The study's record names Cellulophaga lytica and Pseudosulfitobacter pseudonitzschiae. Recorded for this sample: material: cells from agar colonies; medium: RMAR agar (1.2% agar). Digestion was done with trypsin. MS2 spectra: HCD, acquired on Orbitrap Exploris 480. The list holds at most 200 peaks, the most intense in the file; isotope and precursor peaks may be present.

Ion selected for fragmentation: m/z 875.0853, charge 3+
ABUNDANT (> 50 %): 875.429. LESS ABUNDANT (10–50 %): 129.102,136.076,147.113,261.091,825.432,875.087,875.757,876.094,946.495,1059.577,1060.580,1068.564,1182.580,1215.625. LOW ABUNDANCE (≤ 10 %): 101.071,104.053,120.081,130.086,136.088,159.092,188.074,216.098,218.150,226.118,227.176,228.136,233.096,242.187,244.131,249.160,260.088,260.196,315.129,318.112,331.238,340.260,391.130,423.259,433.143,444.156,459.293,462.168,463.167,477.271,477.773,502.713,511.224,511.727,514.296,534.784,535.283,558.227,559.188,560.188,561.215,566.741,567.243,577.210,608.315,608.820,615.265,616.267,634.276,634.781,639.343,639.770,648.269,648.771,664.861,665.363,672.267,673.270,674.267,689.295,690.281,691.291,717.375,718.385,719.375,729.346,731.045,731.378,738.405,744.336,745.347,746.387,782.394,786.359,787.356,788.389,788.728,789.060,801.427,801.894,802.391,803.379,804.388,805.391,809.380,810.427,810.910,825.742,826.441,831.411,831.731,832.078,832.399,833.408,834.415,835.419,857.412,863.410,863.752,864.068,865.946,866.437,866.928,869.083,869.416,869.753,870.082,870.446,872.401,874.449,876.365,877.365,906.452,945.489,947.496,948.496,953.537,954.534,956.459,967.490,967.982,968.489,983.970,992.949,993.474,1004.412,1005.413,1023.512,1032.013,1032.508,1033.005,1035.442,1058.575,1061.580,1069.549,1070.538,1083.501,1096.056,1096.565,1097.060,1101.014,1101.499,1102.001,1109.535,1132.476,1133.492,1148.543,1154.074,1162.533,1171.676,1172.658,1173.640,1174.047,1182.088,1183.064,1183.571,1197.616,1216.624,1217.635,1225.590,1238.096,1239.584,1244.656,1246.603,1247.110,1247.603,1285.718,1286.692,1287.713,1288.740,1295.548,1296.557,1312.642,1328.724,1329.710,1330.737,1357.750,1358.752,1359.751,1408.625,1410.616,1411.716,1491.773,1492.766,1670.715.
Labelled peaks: 147.113 is y1 +K | 260.196 is y2 +L | 423.259 is y3 +Y | 639.343 is y5 +SE | 738.405 is y6 +V | 825.432 is y7 +S | 953.537 is y8 +K | 477.271 is y8++ | 1068.564 is y9 +D | 534.784 is y9++ | 1215.625 is y10 +F | 608.315 is y10++ | 1328.724 is y11 +L | 664.861 is y11++ | 1491.773 is y12 +Y | 746.387 is y12++ | 810.427 is y13++ +Q | 967.490 is y15++ +WQ | 1032.013 is y16++ +E | 1096.056 is y17++ +K | 1182.088 is y19++ +GD | 788.389 is y19+++ | 1246.603 is y20++ +E | 831.411 is y20+++ | 261.091 is b2 +ME | 318.112 is b3 +G | 433.143 is b4 +D | 690.281 is b6 +KE | 1004.412 is b8 +WQ | 502.713 is b8++ | 1132.476 is b9 +Q | 566.741 is b9++ | 1295.548 is b10 +Y | 648.269 is b10++ | 1408.625 is b11 +L | 1670.715 is b13 +FD | 992.949 is b16++ +KSV | 1101.014 is b18++ +SE | 129.102 is y1-H2O | 130.086 is y1-NH3 | 242.187 is y2-H2O | 1197.616 is y10-H2O | 801.427 is y13-H2O++ | 801.894 is y13-NH3++ | 865.946 is y14-NH3++ | 1023.512 is y16-NH3++ | 1238.096 is y20-NH3++ | 672.267 is b6-H2O | 558.227 is b9-NH3++ | 639.770 is b10-NH3++ | 983.970 is b16-H2O++ | 233.096 is a2 | 869.083 is parent-H2O+++ | 875.087 is parent+++ | 244.131 is int DK | 101.071 is imm(Q) | 104.053 is imm(M) | 120.081 is imm(F) | 136.076 is imm(Y) | 159.092 is imm(W) | 477.773 is y8++ M+1 | 535.283 is y9++ M+1 | 567.243 is b9++ M+1 | 608.820 is y10++ M+1 | 648.771 is b10++ M+1 | 665.363 is y11++ M+1 | 673.270 is b6-H2O M+1 | 674.267 is b6-H2O M+2 | 788.728 is y19+++ M+1 | 789.060 is y19+++ M+2 | 826.441 is y7 M+1 | 869.416 is parent-H2O+++ M+1 | 869.753 is parent-H2O+++ M+2 | 870.082 is parent-H2O+++ M+3 | 954.534 is y8 M+1 | 1005.413 is b8 M+1 | 1032.508 is y16++ M+1 | 1033.005 is y16++ M+2 | 1096.565 is y17++ M+1 | 1097.060 is y17++ M+2 | 1182.580 is y19++ M+1 | 1216.624 is y10 M+1 | 1217.635 is y10 M+2 | 1247.110 is y20++ M+1 | 1247.603 is y20++ M+2 | 1296.557 is b10 M+1 | 1492.766 is y12 M+1
ID: MEGDKEWQQYLFDKSVSEYLK (secure, 99%)
Modified residues: none
Elemental formula: C119H175N27O38S
Calculated mass: 2622.2312 Da
Share of listed intensity explained: 48%
Bonds covered: 18 of 20
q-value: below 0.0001
Residues the ladder does not order: W7-Q8, S17-E18
Probably mixed in: SGDMANLLIDEEQLAK, 2+, precursor 873.93. Ions: 218.150 is y2 | 260.088 is b3 | 391.130 is b4 | 459.293 is y4 | 462.168 is b5 | 689.295 is b7 | 717.375 is y6 | 945.489 is y8 | 1058.575 is y9